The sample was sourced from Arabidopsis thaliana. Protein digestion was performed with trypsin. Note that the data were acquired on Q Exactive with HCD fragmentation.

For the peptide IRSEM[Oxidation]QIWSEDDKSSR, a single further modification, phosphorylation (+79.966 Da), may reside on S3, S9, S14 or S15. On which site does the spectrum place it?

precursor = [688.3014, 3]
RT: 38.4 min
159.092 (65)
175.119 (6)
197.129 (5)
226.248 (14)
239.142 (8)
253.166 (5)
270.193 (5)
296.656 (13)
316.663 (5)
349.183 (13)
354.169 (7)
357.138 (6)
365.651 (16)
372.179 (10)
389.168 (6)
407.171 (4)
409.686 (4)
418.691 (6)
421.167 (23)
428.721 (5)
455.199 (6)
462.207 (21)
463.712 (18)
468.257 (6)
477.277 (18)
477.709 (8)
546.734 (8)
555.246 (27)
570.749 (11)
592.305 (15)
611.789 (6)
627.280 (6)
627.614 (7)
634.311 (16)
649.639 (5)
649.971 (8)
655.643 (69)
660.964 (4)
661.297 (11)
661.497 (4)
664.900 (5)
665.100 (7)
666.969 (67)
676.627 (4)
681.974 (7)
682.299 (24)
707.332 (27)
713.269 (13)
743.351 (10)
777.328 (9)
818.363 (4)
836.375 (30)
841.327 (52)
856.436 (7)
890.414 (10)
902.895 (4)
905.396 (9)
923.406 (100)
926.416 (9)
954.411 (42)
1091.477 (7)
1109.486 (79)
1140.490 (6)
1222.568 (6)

The modification must be on S3, not on S9, to fit b6 at 841.327, y8 at 923.406 and y9 at 1109.486. Fits S3, not S14: b6 at 841.327, y8 at 923.406 and y9 at 1109.486. It is S3, and not S15, that fits b6 at 841.327, y8 at 923.406 and y9 at 1109.486. The modification is assigned to S3: IRS[Phospho]EM[Oxidation]QIWSEDDKSSR.

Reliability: 0.99
Peak identities:
159.09: W immonium
175.12: y1
239.14: y4++
253.17: b2-NH3
270.19: b2
296.66: y5++
349.18: y3
354.17: y6++
357.14: b5++
372.18: b6-H3PO4++
409.69: y7-H2O++
418.69: y7++
421.17: b6++
428.72: b7-H3PO4++
462.21: y8++
468.26: b4-H3PO4
477.28: y4
477.71: b7++
546.73: y9-NH3++
555.25: y9++
570.75: b8++
592.31: y5
611.79: y10++
655.64: precursor-H3PO4+++
666.97: precursor-CH4SO+++
682.30: precursor-H2O+++
707.33: y6
713.27: b5
743.35: b6-H3PO4
777.33: b6-CH4SO
818.36: y7-H2O
836.38: y7
841.33: b6
856.44: b7-H3PO4
890.41: b7-CH4SO
905.40: y8-H2O
923.41: y8
926.42: y15-H3PO4++
954.41: b7
1091.48: y9-H2O
1109.49: y9
1140.49: b8
1222.57: y10